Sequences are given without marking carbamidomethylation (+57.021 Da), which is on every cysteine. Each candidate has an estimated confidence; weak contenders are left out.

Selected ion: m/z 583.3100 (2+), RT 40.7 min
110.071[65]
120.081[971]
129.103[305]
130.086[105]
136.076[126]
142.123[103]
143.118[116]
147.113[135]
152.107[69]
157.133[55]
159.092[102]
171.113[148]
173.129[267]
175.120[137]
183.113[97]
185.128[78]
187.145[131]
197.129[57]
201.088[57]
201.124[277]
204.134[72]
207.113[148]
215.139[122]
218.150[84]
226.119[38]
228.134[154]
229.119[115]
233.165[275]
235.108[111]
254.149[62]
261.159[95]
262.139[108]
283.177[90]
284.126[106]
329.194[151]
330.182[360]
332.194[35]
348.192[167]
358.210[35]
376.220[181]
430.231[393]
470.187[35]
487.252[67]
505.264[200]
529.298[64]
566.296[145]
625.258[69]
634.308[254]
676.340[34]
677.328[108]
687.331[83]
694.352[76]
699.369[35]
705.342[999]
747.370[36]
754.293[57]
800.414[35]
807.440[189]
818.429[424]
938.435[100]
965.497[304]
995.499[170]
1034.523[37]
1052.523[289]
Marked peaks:
  147.113 y1 +K
  218.150 y2 +A
  376.220 y4 +GT
  505.264 y5 +E
  634.308 y6 +E
  705.342 y7 +A
  818.429 y8 +L
  965.497 y9 +F
  1052.523 y10 +S
  201.124 b2 +IS
  348.192 b3 +F
  129.103 y1-H2O
  130.086 y1-NH3
  358.210 y4-H2O
  487.252 y5-H2O
  687.331 y7-H2O
  800.414 y8-H2O
  1034.523 y10-H2O
  183.113 b2-H2O
  330.182 b3-H2O
  173.129 a2
  157.133 internal-LA-CO
  185.128 internal-LA
  201.088 internal-AE
  207.113 internal-SF-CO
  233.165 internal-FL-CO
  235.108 internal-SF
  261.159 internal-FL
  120.081 imm(F)
Assignment: ISFLAEEGTAK - high, 99%
Modifications: none
Explained intensity: 64%
Bonds covered: 9 of 10
Measured neutral mass: 1164.605 Da
Residues the ladder does not order: G8-T9

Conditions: The sample was taken from Homo sapiens. Fragmentation type: HCD.